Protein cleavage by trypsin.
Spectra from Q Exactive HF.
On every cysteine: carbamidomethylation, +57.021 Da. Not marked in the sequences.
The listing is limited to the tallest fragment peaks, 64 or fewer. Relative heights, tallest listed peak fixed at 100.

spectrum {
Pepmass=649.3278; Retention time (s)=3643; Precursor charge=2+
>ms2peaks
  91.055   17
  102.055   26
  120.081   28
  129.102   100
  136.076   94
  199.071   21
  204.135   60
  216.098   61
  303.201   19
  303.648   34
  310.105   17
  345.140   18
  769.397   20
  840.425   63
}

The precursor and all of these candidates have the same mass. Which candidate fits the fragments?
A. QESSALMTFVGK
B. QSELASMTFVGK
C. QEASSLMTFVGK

The answer is B, QSELASMTFVGK. Matched b and y ions stand at 3 for A, 6 for B and 2 for C.

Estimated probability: 99%
Marked peaks: 204.135 is y2+ +GK, 303.201 is y3+ +V, 769.397 is y7+, 840.425 is y8+ +A, 216.098 is b2+ +QS, 345.140 is b3+ +E, 129.102 is y1-H2O+, 199.071 is b2-NH3+, 102.055 is E immonium, 120.081 is F immonium